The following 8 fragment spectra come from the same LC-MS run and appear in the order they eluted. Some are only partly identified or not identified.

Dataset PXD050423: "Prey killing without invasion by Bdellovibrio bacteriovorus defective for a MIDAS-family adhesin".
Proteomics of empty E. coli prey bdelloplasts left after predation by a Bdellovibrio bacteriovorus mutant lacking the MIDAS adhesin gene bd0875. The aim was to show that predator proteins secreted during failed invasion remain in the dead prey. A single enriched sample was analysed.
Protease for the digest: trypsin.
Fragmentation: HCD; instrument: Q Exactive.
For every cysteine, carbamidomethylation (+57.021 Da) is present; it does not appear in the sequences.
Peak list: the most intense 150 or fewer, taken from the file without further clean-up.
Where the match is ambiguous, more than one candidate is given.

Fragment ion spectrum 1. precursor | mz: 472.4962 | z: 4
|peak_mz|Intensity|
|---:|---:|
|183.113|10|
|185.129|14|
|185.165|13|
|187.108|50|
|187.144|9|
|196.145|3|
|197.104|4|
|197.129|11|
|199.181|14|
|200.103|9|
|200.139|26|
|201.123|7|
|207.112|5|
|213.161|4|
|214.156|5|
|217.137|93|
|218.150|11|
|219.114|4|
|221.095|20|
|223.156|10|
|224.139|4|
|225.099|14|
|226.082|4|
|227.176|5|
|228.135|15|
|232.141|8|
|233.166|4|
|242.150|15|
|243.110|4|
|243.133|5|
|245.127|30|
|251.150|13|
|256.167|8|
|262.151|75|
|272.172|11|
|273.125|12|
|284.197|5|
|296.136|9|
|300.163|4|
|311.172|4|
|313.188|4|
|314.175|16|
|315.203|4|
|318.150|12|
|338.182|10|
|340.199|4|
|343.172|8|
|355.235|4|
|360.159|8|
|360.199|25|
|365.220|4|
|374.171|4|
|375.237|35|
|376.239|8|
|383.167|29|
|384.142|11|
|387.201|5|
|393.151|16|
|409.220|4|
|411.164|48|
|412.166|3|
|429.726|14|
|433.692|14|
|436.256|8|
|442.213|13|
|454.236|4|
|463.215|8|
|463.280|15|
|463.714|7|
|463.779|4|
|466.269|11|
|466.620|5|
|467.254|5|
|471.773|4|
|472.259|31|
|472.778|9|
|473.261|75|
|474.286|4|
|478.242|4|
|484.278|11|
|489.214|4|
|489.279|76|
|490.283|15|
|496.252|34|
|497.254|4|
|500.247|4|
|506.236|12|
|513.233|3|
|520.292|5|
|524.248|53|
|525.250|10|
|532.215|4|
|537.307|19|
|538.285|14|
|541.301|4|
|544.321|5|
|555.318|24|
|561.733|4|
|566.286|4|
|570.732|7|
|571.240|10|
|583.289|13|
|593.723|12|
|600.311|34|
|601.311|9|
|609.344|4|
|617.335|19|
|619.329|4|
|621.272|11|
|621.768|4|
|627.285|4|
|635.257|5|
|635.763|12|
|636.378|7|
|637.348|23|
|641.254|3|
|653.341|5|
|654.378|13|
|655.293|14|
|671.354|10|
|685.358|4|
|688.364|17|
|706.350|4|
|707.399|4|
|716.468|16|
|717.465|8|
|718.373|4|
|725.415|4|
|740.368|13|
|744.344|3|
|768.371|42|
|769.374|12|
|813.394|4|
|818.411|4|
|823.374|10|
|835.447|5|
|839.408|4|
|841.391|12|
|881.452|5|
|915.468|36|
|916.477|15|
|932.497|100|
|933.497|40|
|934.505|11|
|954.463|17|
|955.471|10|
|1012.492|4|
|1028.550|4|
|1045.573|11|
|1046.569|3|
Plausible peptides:
1. SVMIDASHLPFAQNISR picked at isotope +1: 0.99
Elemental formula: C82H132N24O25S
Backbone bonds with an ion: 11 of 16
Measured neutral mass: 1885.956 Da (M+1 peak)
Explained peaks: b2+ = 187.108; y2-NH3+ = 245.127; y2+ = 262.151; internal ASH = 296.136; y5-H2O++ = 300.163; b3+ = 318.150; internal SHL = 338.182; internal MID = 360.159; y3+ = 375.237; y3+ isotope = 376.239; y7-H2O++ = 409.220; internal DASH = 411.164; internal DASH isotope = 412.166; y4+ = 489.279; y4+ isotope = 490.283; y16+++ = 600.311; y5+ = 617.335; y6-NH3+ = 671.354; y6+ = 688.364; a8+ = 813.394; y7-NH3+ = 818.411; b8-H2O+ = 823.374; y7+ = 835.447; b8+ = 841.391; y8-NH3+ = 915.468; y8-NH3+ isotope = 916.477; y8+ = 932.497; y8+ isotope = 933.497; y8+ 2nd isotope = 934.505; b9+ = 954.463; b9+ isotope = 955.471; y9-NH3+ = 1028.550; y9+ = 1045.573; y9+ isotope = 1046.569

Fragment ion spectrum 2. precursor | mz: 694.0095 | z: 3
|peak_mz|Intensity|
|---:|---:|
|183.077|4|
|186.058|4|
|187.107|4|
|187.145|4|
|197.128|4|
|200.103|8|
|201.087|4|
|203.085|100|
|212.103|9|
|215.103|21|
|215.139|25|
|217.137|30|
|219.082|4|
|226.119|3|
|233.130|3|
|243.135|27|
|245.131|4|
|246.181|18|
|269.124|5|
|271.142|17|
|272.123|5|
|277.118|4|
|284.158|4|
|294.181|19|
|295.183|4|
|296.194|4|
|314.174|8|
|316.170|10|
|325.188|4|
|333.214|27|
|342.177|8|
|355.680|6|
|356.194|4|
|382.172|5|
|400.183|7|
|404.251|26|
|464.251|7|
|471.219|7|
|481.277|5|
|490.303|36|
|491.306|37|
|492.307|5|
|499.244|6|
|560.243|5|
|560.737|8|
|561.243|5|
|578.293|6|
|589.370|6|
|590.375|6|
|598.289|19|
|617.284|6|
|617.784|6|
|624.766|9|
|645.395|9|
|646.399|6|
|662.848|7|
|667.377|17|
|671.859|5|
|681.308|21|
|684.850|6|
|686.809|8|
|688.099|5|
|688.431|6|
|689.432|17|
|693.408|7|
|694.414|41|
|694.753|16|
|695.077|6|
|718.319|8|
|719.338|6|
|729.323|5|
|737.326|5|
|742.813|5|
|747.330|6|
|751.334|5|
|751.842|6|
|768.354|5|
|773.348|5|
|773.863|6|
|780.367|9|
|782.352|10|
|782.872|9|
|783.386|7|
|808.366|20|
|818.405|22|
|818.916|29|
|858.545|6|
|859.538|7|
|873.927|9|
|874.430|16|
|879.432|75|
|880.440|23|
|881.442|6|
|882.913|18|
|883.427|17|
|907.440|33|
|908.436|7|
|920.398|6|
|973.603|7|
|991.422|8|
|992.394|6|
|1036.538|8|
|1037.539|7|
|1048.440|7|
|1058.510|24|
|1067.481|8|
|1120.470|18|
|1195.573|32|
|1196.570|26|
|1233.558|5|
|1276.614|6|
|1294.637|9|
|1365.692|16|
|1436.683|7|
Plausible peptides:
1. AMIEAGAAAVHFEDQLASVK + a sodium ion in place of a proton (+21.982 Da) (site open): 0.90
Measured neutral mass: 2079.007 Da
Explained peaks: internal AGA = 200.103; b2+ = 203.085; y2+ = 246.181; internal AGAA = 271.142; b3+ = 316.170; y3+ = 333.214; y4+ = 404.251; y10++ = 598.289; y6+ = 645.395; y6+ isotope = 646.399; b14++ = 718.319; b15-H2O++ = 773.348; b15++ = 782.352; y16++ = 818.405; y17-H2O++ = 873.927; y17-H2O++ isotope = 874.430; y9+ = 1058.510; y10+ = 1195.573; y10+ isotope = 1196.570; y11+ = 1294.637; y12+ = 1365.692

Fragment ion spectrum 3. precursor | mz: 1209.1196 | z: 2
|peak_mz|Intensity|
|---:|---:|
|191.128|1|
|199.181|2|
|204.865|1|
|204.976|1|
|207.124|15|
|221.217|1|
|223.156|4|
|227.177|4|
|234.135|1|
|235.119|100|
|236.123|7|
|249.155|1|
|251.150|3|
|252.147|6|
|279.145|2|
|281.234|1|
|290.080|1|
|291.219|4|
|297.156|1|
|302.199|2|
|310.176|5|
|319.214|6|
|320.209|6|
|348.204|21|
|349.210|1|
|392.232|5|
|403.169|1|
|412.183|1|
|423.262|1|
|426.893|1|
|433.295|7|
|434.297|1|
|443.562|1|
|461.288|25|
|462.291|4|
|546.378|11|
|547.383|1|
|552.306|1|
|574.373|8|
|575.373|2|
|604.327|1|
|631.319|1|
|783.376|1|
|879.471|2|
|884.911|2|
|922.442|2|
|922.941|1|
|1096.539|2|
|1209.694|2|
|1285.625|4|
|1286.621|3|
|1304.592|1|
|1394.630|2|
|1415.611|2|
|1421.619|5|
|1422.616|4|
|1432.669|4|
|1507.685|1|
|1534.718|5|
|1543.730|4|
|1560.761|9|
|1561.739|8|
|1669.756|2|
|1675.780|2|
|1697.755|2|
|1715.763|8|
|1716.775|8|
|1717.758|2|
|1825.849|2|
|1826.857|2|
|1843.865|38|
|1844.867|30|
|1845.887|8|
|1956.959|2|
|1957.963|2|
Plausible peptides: no peptide assigned
Measured neutral mass: 2416.225 Da

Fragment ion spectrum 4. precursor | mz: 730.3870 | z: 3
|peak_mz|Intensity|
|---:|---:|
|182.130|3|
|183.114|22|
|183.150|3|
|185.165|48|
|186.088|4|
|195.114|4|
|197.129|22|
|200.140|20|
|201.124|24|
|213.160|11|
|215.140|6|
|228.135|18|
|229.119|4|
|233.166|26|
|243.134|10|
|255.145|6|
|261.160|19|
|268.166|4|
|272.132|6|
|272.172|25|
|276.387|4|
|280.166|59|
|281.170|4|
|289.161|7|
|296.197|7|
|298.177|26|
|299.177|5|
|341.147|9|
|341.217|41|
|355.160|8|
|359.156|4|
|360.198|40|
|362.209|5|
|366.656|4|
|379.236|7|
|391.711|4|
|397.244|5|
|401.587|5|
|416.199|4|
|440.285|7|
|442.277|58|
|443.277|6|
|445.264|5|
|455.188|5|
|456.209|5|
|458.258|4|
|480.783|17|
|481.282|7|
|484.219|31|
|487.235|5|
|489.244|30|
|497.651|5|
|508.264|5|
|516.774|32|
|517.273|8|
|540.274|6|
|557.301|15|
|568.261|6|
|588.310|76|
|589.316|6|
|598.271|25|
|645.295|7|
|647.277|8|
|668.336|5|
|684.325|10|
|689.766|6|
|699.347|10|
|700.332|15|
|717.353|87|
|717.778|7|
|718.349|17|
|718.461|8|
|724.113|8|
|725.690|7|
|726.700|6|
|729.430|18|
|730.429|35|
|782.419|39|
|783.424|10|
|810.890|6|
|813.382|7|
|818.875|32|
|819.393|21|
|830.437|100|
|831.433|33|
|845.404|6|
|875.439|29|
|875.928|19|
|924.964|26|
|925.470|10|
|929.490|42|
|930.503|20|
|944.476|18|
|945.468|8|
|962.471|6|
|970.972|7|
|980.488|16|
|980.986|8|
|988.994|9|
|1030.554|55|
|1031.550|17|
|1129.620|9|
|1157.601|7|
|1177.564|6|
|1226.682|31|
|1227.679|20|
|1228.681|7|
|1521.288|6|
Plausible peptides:
1. IVQVIGAVVDVEFPQDAVPR, carrying a potassium ion in place of a proton (+37.956 Da) at an undetermined site: 0.90
Measured neutral mass: 2188.139 Da
Explained peaks: a2+ = 185.165; b2+ = 213.160; internal GAV = 228.135; y2-NH3+ = 255.145; internal AVP = 268.166; y2+ = 272.172; internal PQD = 341.147; b3+ = 341.217; y7++ = 391.711; b4+ = 440.285; y4+ = 442.277; y4+ isotope = 443.277; y5-NH3+ = 540.274; y5+ = 557.301; y11-NH3++ = 647.277; y6-NH3+ = 668.336; y7+ = 782.419; y7+ isotope = 783.424; y15++ = 818.875; y16++ = 875.439; y17++ = 924.964; y17++ isotope = 925.470; y8+ = 929.490; y18-NH3++ = 980.488; y18-NH3++ isotope = 980.986; y18++ = 988.994; y10+ = 1157.601
Looks chimeric with: IFTEDGVSIPVTVIEVEANR (3+, m/z 730.05): b2+ = 261.160; y2+ = 289.161; y3+ = 360.198; b3+ = 362.209; y4+ = 489.244; y5+ = 588.310; y6+ = 717.353; y7+ = 830.437; y9+ = 1030.554; y10+ = 1129.620

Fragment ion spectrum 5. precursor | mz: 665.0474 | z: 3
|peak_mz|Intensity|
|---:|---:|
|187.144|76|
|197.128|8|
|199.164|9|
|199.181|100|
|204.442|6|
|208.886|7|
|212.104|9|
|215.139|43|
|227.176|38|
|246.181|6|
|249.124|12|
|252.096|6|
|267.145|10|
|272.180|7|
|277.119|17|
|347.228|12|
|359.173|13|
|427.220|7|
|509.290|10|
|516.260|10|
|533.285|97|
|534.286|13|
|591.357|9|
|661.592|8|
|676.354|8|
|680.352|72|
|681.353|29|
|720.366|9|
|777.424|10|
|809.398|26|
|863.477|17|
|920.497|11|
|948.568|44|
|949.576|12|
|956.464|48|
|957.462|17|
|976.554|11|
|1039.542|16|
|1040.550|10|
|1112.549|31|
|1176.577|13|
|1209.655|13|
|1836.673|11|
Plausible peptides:
1. LIITITEGIPTLDMLTVK plus a sodium ion in place of a proton (+21.982 Da), site not determined: 0.40
Measured neutral mass: 1992.120 Da
Explained peaks: a2+ = 199.181; b2+ = 227.176; y2+ = 246.181; y3+ = 347.228; internal PTLD = 427.220; y9++ = 509.290; y5+ = 591.357; y13++ = 720.366; b8+ = 863.477; y8+ = 920.497; a9+ = 948.568; a9+ isotope = 949.576; b9+ = 976.554

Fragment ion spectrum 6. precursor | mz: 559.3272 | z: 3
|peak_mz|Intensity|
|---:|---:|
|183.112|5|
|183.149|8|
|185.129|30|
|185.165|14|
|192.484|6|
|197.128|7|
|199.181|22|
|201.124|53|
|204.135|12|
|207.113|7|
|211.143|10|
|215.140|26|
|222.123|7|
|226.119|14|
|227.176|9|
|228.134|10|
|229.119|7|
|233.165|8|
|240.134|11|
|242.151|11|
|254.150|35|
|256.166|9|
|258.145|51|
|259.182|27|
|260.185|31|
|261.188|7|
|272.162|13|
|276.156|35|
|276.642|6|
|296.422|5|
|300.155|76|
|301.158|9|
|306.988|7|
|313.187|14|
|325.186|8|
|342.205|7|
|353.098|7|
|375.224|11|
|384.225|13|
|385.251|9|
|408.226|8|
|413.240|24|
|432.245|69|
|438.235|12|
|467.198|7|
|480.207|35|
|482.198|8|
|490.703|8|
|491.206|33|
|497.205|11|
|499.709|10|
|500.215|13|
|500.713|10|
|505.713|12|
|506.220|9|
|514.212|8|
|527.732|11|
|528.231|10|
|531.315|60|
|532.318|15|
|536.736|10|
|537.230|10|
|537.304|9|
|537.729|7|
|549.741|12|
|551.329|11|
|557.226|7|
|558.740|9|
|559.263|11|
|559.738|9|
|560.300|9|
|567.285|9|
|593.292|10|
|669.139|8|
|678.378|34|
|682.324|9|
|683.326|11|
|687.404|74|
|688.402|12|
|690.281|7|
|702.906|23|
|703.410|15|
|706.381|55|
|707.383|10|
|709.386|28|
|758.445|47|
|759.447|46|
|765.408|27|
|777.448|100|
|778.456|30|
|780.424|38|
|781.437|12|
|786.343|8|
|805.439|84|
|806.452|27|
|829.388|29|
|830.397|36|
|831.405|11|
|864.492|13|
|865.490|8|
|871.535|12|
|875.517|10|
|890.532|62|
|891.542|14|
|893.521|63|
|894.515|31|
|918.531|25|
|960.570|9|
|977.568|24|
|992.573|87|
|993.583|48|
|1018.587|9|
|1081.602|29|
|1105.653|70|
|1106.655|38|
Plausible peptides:
1. ASLADIIVLAGVVGVEK, carrying a sodium ion in place of a proton (+21.982 Da) at an undetermined site: 0.90
Measured neutral mass: 1674.960 Da
Explained peaks: internal AGV = 228.134; internal LAG = 242.151; b3-H2O+ = 254.150; internal GVV = 256.166; y2-H2O+ = 258.145; b3+ = 272.162; y2+ = 276.156; internal GVVG = 313.187; b4-H2O+ = 325.186; y3+ = 375.224; y4+ = 432.245; b5+ = 480.207; y5+ = 531.315; y5+ isotope = 532.318; b6+ = 593.292; a7+ = 678.378; y7+ = 687.404; y7+ isotope = 688.402; y14++ = 702.906; y14++ isotope = 703.410; b7+ = 706.381; b7+ isotope = 707.383; y8+ = 758.445; y8+ isotope = 759.447; a8+ = 777.448; a8+ isotope = 778.456; b8+ = 805.439; y9+ = 871.535; a9+ = 890.532; a9+ isotope = 891.542; b9+ = 918.531

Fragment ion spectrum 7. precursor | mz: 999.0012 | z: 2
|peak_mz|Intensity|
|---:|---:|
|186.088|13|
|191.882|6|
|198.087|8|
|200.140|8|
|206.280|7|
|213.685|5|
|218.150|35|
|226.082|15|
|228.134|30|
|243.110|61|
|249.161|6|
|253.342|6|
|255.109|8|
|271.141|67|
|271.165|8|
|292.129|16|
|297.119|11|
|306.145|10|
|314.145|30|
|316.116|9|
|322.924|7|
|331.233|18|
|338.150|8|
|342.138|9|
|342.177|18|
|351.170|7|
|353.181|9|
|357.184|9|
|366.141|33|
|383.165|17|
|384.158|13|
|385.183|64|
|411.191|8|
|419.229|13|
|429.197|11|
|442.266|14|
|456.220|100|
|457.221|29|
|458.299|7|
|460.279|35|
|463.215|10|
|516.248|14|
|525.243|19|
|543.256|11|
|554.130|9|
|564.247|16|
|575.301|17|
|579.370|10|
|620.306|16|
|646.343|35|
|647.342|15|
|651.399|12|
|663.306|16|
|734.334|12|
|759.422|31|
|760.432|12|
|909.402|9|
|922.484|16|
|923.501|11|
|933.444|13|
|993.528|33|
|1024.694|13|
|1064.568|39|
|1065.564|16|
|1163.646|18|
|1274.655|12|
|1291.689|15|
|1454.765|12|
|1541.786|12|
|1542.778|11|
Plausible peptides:
1. [Carbamyl]-VQNASYQVAAYLADEIAK: 0.90
Elemental formula: C88H137N23O30
Backbone bonds with an ion: 15 of 17
Measured neutral mass: 1995.988 Da
Explained peaks: internal NA = 186.088; y2-H2O+ = 200.140; y2+ = 218.150; internal QV = 228.134; internal QN = 243.110; b2+ = 271.141; internal YQ = 292.129; internal AAY = 306.145; internal QNA = 314.145; internal ADE = 316.116; y3+ = 331.233; a3+ = 357.184; b3+ = 385.183; internal AAYL = 419.229; internal LADE = 429.197; y4-H2O+ = 442.266; b4+ = 456.220; b4+ isotope = 457.221; y4+ = 460.279; b5-H2O+ = 525.243; b5+ = 543.256; y5+ = 575.301; y6+ = 646.343; y6+ isotope = 647.342; y7+ = 759.422; y7+ isotope = 760.432; y8+ = 922.484; b8+ = 933.444; y9+ = 993.528; y10+ = 1064.568; y10+ isotope = 1065.564; y11+ = 1163.646; y12-NH3+ = 1274.655; y12+ = 1291.689; y13+ = 1454.765; y14+ = 1541.786; y14+ isotope = 1542.778

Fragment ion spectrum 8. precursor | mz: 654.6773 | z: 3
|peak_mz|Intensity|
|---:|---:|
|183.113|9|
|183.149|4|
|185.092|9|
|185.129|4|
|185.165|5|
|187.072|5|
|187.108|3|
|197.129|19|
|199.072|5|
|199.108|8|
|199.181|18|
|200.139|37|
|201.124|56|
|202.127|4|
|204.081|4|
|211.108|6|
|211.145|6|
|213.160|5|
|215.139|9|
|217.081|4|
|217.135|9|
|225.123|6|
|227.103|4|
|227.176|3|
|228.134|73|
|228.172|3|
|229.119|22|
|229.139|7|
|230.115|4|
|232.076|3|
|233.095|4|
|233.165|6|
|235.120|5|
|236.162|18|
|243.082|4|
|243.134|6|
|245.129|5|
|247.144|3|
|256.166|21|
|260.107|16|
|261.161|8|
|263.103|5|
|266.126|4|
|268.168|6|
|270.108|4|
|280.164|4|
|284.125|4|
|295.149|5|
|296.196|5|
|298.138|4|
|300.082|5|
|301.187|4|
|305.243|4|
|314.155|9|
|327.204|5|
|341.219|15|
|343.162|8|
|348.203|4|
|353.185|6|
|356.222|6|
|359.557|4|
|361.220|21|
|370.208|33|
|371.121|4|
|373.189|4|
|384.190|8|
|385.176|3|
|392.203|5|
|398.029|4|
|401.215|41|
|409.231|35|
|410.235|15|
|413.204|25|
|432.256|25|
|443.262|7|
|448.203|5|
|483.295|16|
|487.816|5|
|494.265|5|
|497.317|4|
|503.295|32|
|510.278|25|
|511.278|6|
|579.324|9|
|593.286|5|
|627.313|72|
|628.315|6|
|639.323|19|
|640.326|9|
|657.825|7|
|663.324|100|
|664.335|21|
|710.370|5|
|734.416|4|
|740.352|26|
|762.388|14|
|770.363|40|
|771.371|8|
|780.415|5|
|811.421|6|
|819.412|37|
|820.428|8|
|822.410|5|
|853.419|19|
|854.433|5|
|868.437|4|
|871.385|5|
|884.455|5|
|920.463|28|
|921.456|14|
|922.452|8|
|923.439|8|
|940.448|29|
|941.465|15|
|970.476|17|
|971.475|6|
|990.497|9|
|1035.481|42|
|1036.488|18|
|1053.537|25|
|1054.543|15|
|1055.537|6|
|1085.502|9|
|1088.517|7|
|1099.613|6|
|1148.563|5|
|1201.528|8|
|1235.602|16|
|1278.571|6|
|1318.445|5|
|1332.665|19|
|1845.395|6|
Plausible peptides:
1. [Carbamyl]-VLNIFPSIDTGVCAASVR: 0.80
Measured neutral mass: 1961.010 Da
Explained peaks: a2+ = 228.172; internal AAS = 230.115; b2+ = 256.166; internal LNI = 341.219; b3-NH3+ = 353.185; y3+ = 361.220; b3+ = 370.208; y7-NH3++ = 373.189; internal PSID = 413.204; y4+ = 432.256; b4+ = 483.295; y5+ = 503.295; y13-H2O++ = 657.825; y6+ = 663.324; y7+ = 762.388; y8+ = 819.412; y9+ = 920.463; y10+ = 1035.481; y10+ isotope = 1036.488; y11+ = 1148.563; y12+ = 1235.602; y13+ = 1332.665